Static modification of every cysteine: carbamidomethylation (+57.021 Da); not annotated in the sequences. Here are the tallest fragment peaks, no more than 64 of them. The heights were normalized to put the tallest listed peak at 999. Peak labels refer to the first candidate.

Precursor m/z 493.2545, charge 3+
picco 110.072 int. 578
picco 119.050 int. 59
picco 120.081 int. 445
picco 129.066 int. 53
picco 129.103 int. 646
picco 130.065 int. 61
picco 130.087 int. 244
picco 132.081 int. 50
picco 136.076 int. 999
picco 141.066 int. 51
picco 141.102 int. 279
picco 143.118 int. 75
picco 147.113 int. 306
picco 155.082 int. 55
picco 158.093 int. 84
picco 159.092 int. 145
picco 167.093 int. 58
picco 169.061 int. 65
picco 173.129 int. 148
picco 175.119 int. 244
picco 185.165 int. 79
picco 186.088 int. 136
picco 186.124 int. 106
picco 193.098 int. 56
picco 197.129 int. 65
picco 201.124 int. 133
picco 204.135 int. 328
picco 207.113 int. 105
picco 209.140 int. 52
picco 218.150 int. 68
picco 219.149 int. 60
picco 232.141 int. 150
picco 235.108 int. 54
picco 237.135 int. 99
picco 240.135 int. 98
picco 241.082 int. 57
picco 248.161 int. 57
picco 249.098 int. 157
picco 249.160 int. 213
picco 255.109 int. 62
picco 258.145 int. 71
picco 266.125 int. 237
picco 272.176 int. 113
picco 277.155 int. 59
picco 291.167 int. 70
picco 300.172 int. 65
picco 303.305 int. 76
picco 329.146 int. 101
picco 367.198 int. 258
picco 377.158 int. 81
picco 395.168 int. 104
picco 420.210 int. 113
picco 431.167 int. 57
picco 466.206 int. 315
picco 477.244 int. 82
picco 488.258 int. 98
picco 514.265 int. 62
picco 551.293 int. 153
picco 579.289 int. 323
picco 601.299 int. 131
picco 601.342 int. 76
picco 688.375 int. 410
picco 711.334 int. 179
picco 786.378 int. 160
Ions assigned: 147.11: y1 +K, 204.14: y2 +G, 367.20: y3 +Y, 514.27: y4 +F, 601.30: y5 +S, 786.38: y7 +GQ, 266.13: b2 +HQ, 395.17: b3 +E, 466.21: b4 +A, 579.29: b5 +L, 129.10: y1-H2O, 130.09: y1-NH3, 186.12: y2-H2O, 249.10: b2-NH3, 377.16: b3-H2O, 551.29: a5, 158.09: int. GQ-CO, 186.09: int. GQ, 207.11: int. SF-CO, 235.11: int. SF, 329.15: int. QEA, 110.07: H immonium, 120.08: F immonium, 136.08: Y immonium
Sequences that fit: {"HQEALIGQSFYGK": "firm"}
PTMs: none; Precursor mass error: +3.7 ppm; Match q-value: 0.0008; From protein: Protein DOP1B (Dop1b, Q3UHQ6); Position in protein: 1283-1295; Stretches of unproven order: H1-Q2, G7-Q8

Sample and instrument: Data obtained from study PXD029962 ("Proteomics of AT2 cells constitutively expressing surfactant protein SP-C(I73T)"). The biological material was derived from Mus musculus. Sample details: strain: C57BL/6J; material: isolated lung alveolar type 2 cells; genotype: Sftpc I73T knock-in (I73T/CreERT). Proteins were proteolysed with trypsin. The fragmentation method was HCD, and the measurements were made on Q Exactive HF.